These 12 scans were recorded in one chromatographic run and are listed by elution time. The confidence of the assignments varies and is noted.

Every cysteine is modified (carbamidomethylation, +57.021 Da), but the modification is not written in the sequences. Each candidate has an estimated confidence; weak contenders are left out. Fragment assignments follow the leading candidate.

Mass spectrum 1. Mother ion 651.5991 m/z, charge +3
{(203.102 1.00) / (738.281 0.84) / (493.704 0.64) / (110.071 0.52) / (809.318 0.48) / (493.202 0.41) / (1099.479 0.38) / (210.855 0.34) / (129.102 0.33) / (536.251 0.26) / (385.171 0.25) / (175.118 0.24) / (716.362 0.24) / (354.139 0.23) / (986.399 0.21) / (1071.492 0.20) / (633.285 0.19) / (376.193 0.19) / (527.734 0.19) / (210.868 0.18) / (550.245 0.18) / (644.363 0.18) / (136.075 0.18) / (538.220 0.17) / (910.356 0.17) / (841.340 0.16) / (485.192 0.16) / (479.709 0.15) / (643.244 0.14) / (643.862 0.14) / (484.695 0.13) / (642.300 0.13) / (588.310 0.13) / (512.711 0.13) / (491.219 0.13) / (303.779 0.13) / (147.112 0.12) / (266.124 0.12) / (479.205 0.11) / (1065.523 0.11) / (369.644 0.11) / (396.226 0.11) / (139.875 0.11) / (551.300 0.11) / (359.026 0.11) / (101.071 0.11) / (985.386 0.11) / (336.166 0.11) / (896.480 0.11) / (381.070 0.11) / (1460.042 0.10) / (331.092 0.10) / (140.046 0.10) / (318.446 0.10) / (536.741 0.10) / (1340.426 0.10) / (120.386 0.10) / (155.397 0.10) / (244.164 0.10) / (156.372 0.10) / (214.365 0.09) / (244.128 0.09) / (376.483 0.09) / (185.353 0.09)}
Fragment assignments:
175.118  y1 +R
376.193  y3 +NS
491.219  y4 +D
738.281  y6 +SC
369.644  y6++
809.318  y7 +A
910.356  y8 +T
336.166  b3 +TPH
841.340  b8
550.245  b5-H2O
512.711  b10-H2O++
110.071  Imm-H
Hits:
1. TPHMTSADNSTASCDNSR isolated at M+1	90%
Chemical formula: C73H118N26O33S2
Source protein: Serine/threonine-protein phosphatase 6 regulatory subunit 3-like (LOC116301048, A0A6P8IGW5)

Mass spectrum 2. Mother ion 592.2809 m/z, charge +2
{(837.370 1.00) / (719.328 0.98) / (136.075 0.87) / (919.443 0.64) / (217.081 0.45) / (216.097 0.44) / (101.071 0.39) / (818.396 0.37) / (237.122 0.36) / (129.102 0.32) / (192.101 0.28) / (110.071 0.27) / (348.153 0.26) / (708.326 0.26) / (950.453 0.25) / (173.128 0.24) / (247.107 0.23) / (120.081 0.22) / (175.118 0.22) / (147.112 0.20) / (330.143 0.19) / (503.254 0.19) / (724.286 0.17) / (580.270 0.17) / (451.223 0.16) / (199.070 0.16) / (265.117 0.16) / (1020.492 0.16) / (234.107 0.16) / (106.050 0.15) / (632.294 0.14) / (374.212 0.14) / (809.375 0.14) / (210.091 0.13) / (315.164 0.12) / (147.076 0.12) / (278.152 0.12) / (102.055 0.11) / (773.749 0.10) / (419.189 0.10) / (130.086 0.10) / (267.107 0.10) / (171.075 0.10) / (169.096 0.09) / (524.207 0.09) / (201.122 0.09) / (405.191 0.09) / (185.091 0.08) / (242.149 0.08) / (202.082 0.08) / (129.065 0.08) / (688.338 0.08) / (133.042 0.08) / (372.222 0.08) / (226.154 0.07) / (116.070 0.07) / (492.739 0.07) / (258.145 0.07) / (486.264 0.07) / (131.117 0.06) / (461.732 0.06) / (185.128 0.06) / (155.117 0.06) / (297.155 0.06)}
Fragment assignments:
175.118  y1 +R
374.212  y3 +AQ
503.254  y4 +E
632.294  y5 +E
719.328  y6 +S
818.396  y7 +V
919.443  y8 +T
1020.492  y9 +T
265.117  b2 +YT
451.223  y8-H2O++
247.107  b2-H2O
348.153  b3-H2O
237.122  a2
101.071  Imm-Q
102.055  Imm-E
136.075  Imm-Y
Hits:
1. YTTVSEEAQR	99%
Chemical formula: C49H78N14O20
Precursor error: -3.7 ppm
Source protein: Cathepsin L1-like (LOC116295151, A0A6P8I1K0)

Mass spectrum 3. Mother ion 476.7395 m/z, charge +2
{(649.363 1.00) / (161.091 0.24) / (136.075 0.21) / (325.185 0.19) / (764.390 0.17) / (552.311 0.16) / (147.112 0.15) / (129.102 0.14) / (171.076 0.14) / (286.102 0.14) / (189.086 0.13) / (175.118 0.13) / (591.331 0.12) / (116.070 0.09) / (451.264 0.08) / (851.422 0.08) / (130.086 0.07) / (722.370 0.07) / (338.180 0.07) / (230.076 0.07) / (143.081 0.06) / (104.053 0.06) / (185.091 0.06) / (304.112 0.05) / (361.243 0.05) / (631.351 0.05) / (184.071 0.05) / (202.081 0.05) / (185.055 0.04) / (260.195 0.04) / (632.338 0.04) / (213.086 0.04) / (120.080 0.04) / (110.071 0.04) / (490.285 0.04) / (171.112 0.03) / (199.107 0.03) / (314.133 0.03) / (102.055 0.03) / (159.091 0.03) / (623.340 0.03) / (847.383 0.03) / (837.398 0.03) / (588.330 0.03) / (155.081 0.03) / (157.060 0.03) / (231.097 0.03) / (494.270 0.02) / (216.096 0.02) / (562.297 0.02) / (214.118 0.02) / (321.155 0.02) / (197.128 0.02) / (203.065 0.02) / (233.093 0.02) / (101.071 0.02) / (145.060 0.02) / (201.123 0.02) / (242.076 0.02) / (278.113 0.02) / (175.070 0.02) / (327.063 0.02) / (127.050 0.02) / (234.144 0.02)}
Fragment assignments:
175.118  y1 +R
338.180  y2 +Y
451.264  y3 +L
552.311  y4 +T
649.363  y5 +P
325.185  y5++
764.390  y6 +D
851.422  y7 +S
189.086  b2 +TS
304.112  b3 +D
321.155  y2-NH3
631.351  y5-H2O
632.338  y5-NH3
171.076  b2-H2O
286.102  b3-H2O
161.091  a2
171.112  int. PT-CO
175.070  int. SD-CO
185.055  int. SD-H2O
185.091  int. DP-CO
199.107  int. PT
203.065  int. SD
213.086  int. DP
314.133  int. DPT
136.075  Imm-Y
Hits:
1. TSDPTLYR	99%
Chemical formula: C41H65N11O15
Precursor error: -1.8 ppm
Source protein: Uncharacterized protein LOC116307088 (LOC116307088, A0A6P8J0U0)

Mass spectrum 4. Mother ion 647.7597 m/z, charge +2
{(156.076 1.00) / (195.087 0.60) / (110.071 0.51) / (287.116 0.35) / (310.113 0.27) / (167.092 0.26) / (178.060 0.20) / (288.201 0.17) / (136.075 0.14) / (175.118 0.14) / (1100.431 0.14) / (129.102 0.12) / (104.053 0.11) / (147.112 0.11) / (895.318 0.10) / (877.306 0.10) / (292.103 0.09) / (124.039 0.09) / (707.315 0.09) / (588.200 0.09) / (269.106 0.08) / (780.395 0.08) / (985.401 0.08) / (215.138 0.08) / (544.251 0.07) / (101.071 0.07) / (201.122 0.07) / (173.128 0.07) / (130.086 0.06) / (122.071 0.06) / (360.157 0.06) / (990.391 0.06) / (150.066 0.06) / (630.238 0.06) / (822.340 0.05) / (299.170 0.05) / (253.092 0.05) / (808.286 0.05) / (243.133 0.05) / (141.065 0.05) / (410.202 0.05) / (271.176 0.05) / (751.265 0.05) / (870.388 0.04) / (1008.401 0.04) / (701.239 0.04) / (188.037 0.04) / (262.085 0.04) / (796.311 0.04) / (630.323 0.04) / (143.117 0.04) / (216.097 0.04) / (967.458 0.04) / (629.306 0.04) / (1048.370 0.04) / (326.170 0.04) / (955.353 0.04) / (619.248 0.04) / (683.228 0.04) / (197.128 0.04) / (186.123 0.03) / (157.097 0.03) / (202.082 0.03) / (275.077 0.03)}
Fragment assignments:
156.076  y1 +H
287.116  y2 +M
544.251  y5 +GSI
707.315  y6 +Y
822.340  y7 +D
985.401  y8 +Y
1100.431  y9 +D
619.248  y10++ +H
195.087  b2 +GH
310.113  b3 +D
588.200  b5 +YD
751.265  b6 +Y
808.286  b7 +G
895.318  b8 +S
1008.401  b9 +I
269.106  y2-H2O
292.103  b3-H2O
877.306  b8-H2O
990.391  b9-H2O
167.092  a2
173.128  int. SI-CO
201.122  int. SI
253.092  int. HD
104.053  Imm-M
110.071  Imm-H
136.075  Imm-Y
Hits:
1. GHDYDYGSIMH	99%
Chemical formula: C56H75N15O19S
Precursor error: -2.8 ppm
Source protein: Metalloendopeptidase (LOC116297204, A0A6P8I0J0)

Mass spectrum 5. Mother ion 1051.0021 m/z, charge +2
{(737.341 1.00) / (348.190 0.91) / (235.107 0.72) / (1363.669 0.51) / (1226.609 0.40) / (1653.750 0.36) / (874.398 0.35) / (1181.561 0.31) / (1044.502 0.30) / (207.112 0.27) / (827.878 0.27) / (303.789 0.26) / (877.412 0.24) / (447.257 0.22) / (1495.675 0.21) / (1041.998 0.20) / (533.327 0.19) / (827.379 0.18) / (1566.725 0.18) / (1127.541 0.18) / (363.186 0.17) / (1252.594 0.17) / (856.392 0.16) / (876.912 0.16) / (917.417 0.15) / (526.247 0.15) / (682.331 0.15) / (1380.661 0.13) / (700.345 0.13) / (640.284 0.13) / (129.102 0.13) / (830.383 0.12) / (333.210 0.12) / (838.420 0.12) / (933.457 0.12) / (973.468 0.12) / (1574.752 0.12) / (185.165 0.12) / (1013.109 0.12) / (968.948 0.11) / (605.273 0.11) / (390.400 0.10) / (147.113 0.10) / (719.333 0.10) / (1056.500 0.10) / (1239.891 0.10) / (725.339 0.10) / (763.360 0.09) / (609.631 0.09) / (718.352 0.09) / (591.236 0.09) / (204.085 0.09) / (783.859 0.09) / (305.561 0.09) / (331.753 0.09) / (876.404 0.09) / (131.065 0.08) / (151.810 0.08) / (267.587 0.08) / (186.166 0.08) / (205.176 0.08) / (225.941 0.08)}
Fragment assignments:
147.113  y1 +K
363.186  y3 +SE
526.247  y4 +Y
640.284  y5 +N
737.341  y6 +P
874.398  y7 +H
973.468  y8 +V
1044.502  y9 +A
1181.561  y10 +H
1252.594  y11 +A
1380.661  y12 +Q
1495.675  y13 +D
1566.725  y14 +A
783.859  y14++
1653.750  y15 +S
827.379  y15++
876.912  y16++ +V
933.457  y17++ +L
235.107  b2 +SF
348.190  b3 +L
447.257  b4 +V
1056.500  b10
1127.541  b11 +A
1226.609  b12 +V
1363.669  b13 +H
682.331  b13++
1574.752  b15 +PN
129.102  y1-H2O
719.333  y6-H2O
856.392  y7-H2O
968.948  b18-NH3++
207.112  a2
1041.998  parent-NH3++
591.236  int. PNYSE
827.878  y15++ 13C
877.412  y16++ 13C
Hits:
1. SFLVSADQAHAVHPNYSEK isolated at M+1	90%
Chemical formula: C93H138N26O30
Source protein: Aspartyl aminopeptidase (LOC116295452, A0A6P8HRV8)

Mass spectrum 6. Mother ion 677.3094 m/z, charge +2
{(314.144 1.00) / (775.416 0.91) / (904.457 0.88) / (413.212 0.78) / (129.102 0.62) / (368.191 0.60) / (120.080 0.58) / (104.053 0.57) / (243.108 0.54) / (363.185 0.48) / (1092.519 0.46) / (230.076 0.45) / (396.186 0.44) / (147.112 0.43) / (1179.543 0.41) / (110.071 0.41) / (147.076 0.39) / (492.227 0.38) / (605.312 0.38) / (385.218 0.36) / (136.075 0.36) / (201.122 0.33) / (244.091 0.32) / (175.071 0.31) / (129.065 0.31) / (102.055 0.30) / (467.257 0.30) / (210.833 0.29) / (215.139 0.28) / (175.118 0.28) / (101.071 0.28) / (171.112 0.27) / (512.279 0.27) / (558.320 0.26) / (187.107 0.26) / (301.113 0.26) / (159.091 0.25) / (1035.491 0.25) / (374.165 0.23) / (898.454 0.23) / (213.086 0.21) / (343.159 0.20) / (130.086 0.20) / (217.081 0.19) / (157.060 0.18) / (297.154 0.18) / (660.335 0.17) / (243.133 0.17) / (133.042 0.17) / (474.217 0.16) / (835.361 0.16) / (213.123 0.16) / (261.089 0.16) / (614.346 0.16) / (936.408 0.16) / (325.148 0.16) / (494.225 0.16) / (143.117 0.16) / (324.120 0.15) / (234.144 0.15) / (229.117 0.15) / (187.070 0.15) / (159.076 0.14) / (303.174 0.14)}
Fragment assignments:
147.112  y1 +K
363.185  y3 +SE
492.227  y4 +E
605.312  y5 +L
775.416  y7 +GL
904.457  y8 +E
1035.491  y9 +M
1092.519  y10 +G
1179.543  y11 +S
175.071  b2 +SS
129.102  y1-H2O
130.086  y1-NH3
474.217  y4-H2O
157.060  b2-H2O
244.091  b3-H2O
301.113  b4-H2O
147.076  a2
102.055  Imm-E
104.053  Imm-M
Hits:
1. SSSGMEGLLESEK	99%
Chemical formula: C54H92N14O24S
Precursor error: -6.4 ppm
Source protein: Major antigen-like (LOC116302485, A0A6P8ILG1)

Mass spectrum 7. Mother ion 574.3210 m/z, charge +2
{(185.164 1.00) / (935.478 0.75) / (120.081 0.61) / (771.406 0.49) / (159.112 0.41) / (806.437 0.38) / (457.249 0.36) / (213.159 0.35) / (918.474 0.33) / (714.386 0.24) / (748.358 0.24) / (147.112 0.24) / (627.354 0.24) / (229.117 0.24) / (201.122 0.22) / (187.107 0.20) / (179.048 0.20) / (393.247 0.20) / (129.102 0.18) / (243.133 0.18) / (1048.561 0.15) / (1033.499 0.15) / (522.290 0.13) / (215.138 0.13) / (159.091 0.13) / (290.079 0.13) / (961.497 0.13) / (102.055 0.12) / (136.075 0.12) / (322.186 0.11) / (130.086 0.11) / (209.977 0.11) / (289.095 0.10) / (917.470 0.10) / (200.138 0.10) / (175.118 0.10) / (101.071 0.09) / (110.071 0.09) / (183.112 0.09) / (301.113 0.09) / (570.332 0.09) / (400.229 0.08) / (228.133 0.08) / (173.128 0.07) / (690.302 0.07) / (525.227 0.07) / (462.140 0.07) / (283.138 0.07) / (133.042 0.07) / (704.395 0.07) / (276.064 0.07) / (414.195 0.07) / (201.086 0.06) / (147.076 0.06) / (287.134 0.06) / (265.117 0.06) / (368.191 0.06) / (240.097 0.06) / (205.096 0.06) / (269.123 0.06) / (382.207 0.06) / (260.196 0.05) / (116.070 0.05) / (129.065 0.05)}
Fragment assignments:
147.112  y1 +K
393.247  y3 +FV
522.290  y4 +E
806.437  y7 +GNI
935.478  y8 +E
1048.561  y9 +L
213.159  b2 +VL
129.102  y1-H2O
130.086  y1-NH3
917.470  y8-H2O
185.164  a2
200.138  int. NI-CO
215.138  int. LE-CO
228.133  int. NI
243.133  int. LE
301.113  int. EGN
414.195  int. LEGN
102.055  Imm-E
120.081  Imm-F
Hits:
1. VLEGNIEFVK	99%
Chemical formula: C53H86N12O16
Precursor error: -0.9 ppm
Source protein: Four and a half LIM domains protein 2-like (LOC116299766, A0A6P8IAU5)

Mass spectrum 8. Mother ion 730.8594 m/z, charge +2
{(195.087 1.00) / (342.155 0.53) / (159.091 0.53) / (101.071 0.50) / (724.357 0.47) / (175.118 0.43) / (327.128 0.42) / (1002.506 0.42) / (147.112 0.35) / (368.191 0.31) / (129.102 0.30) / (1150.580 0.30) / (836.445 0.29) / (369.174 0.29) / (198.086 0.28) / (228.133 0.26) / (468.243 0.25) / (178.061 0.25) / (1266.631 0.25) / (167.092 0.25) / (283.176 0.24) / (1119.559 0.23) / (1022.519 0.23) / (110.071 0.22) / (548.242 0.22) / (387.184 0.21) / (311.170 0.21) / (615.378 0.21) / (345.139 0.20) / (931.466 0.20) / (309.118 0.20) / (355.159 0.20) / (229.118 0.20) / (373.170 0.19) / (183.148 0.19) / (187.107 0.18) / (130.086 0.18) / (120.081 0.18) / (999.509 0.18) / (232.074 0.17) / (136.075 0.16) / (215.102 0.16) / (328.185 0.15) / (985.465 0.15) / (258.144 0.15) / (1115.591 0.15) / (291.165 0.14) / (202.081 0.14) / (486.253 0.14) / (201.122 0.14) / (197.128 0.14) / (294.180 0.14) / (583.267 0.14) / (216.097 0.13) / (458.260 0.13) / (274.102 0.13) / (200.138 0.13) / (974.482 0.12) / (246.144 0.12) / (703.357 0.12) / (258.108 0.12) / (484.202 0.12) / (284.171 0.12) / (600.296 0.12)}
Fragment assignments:
147.112  y1 +K
1119.559  y9
1266.631  y10 +F
195.087  b2 +GH
342.155  b3 +F
129.102  y1-H2O
130.086  y1-NH3
258.144  y2-NH3
167.092  a2
101.071  Imm-Q
110.071  Imm-H
120.081  Imm-F
159.091  Imm-W
Hits:
1. GHFLEEVTSWQK	45%

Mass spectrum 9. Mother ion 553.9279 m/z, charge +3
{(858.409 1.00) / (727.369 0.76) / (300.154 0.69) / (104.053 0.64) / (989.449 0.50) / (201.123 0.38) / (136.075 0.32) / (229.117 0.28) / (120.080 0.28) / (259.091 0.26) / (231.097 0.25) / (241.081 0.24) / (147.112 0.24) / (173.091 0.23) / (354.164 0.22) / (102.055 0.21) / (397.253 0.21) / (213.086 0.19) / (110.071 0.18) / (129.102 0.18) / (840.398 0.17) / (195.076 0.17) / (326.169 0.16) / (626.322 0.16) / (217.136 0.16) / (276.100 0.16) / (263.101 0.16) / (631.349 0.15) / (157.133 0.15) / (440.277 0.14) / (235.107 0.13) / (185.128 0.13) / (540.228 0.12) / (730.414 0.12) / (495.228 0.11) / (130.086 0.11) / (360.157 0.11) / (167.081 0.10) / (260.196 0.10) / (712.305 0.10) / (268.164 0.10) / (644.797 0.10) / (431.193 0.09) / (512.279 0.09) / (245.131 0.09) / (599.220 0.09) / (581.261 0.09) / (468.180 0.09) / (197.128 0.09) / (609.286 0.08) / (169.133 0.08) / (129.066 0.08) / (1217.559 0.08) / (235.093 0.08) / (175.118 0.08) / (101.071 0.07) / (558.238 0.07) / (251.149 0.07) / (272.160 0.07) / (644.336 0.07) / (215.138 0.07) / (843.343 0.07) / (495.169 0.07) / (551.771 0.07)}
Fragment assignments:
147.112  y1 +K
260.196  y2 +L
397.253  y3 +H
512.279  y4 +D
626.322  y5 +N
727.369  y6 +T
858.409  y7 +M
989.449  y8 +M
495.228  y8++
551.771  y9++ +L
1217.559  y10 +D
609.286  y10++
644.797  y11++ +A
259.091  b2 +EE
558.238  b5 +IAD
129.102  y1-H2O
130.086  y1-NH3
840.398  y7-H2O
241.081  b2-H2O
354.164  b3-H2O
540.228  b5-H2O
102.055  a1
231.097  a2
157.133  int. IA-CO
185.128  int. IA
201.123  int. DL-CO
217.136  int. LM-CO
229.117  int. DL
245.131  int. LM
251.149  int. HL
300.154  int. IAD
360.157  int. DLM
431.193  int. ADLM
468.180  int. TNDH
104.053  Imm-M
110.071  Imm-H
Hits:
1. EEIADLMMTNDHLK	99%
Chemical formula: C69H114N18O25S2
Precursor error: -1.5 ppm
Source protein: Tropomodulin-1-like (LOC116299878, A0A6P8IEN3)

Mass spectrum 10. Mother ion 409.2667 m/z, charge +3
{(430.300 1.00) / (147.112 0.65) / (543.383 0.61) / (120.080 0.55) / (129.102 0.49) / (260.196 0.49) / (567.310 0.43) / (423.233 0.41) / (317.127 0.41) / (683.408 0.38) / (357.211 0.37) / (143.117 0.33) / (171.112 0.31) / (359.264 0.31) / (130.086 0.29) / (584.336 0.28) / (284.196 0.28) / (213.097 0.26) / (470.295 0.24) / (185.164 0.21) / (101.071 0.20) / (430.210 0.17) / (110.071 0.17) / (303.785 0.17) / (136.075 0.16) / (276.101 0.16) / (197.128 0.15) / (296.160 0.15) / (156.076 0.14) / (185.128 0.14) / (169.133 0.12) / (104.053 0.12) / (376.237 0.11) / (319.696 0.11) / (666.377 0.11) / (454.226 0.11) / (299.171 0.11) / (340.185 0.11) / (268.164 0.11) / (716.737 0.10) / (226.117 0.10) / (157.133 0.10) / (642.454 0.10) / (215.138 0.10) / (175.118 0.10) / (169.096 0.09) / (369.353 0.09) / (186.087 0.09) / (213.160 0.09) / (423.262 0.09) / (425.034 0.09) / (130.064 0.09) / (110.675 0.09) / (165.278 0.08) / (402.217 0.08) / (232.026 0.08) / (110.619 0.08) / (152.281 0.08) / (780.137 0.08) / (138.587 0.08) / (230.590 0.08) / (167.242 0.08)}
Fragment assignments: nothing assigned
Hits: not identified

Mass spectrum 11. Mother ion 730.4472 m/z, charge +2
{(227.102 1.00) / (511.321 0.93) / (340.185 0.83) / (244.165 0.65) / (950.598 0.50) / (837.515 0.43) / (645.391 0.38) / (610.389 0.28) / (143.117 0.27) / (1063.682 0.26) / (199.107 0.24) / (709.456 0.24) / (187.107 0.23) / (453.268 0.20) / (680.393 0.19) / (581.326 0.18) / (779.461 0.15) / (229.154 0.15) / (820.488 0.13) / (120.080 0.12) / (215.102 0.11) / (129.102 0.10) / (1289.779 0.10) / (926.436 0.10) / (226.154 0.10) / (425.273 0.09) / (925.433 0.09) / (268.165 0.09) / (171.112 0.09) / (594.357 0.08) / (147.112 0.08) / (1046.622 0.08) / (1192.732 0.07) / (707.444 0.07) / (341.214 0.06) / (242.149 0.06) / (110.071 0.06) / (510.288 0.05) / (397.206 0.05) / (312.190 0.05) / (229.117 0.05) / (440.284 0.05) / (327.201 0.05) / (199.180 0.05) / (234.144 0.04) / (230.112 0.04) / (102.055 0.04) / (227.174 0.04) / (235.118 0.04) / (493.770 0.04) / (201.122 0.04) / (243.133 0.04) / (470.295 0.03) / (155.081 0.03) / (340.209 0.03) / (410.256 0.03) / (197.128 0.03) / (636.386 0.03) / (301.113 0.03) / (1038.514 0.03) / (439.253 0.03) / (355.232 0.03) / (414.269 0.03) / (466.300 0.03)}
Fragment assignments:
147.112  y1 +K
244.165  y2 +P
414.269  y4 +GL
511.321  y5 +P
610.389  y6 +V
709.456  y7 +V
355.232  y7++
837.515  y8 +Q
950.598  y9 +I
1063.682  y10 +I
1192.732  y11 +E
1289.779  y12 +P
645.391  y12++
171.112  b2 +AV
268.165  b3 +P
397.206  b4 +E
510.288  b5 +I
1046.622  b10
129.102  y1-H2O
226.154  y2-H2O
820.488  y8-NH3
636.386  y12-H2O++
143.117  a2
155.081  int. PG
197.128  int. VP
199.107  int. PE-CO
199.180  int. II-CO
227.102  int. PE
227.174  int. II
242.149  int. IQ
243.133  int. EI
327.201  int. QVV
340.185  int. PEI
341.214  int. IQV
439.253  int. VPEI
440.284  int. IQVV
453.268  int. PEII
581.326  int. PEIIQ
680.393  int. PEIIQV
102.055  Imm-E
Hits:
1. AVPEIIQVVPGLPK	99%
Chemical formula: C69H118N16O18
Precursor error: -0.8 ppm
Source protein: Acetyl-coenzyme A synthetase (LOC116287700, A0A6P8H1G6)

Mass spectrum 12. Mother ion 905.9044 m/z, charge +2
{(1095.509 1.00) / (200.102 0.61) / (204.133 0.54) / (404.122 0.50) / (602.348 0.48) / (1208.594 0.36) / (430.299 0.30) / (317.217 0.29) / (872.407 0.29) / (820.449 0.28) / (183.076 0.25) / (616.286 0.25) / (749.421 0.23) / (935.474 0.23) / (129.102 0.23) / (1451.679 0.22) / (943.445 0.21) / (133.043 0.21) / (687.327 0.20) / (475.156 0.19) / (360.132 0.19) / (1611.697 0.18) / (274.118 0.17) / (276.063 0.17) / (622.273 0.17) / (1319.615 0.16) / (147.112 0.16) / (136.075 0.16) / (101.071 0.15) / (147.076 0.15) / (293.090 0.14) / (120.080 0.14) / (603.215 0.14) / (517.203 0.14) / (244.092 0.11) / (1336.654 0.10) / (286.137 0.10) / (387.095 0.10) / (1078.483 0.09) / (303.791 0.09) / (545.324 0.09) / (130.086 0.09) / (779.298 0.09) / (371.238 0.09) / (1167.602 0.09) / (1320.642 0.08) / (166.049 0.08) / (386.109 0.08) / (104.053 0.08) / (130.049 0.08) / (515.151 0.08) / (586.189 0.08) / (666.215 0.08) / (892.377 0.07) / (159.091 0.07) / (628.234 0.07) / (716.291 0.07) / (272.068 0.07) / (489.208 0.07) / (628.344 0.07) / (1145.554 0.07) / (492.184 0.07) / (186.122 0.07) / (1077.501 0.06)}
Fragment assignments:
147.112  y1 +K
204.133  y2 +G
317.217  y3 +L
430.299  y4 +L
545.324  y5 +D
602.348  y6 +G
749.421  y7 +F
820.449  y8 +A
935.474  y9 +D
1095.509  y10 +C
1208.594  y11 +I
1336.654  y12 +Q
1451.679  y13 +D
1611.697  y14 +C
200.102  b2 +AQ
360.132  b3 +C
475.156  b4 +D
603.215  b5 +Q
716.291  b6 +I
129.102  y1-H2O
130.086  y1-NH3
186.122  y2-H2O
1077.501  y10-H2O
1078.483  y10-NH3
1319.615  y12-NH3
183.076  b2-NH3
586.189  b5-NH3
244.092  int. DQ
276.063  int. CD
286.137  int. GDL
404.122  int. QCD
517.203  int. CDQI
101.071  Imm-Q
120.080  Imm-F
133.043  Imm-C(cam)
Hits:
1. AQCDQICDAFGDLLGK	99%
Chemical formula: C75H119N21O27S2
Precursor error: -4.6 ppm
Source protein: Uncharacterized protein LOC116290139 (LOC116290139, A0A6P8H980)

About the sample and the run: The sample is from Actinia fragacea. Sample details: extract: SDT buffer protein extract, trypsin digest. Proteins were cut into peptides with trypsin. Note that the data were acquired on Q Exactive HF with HCD fragmentation.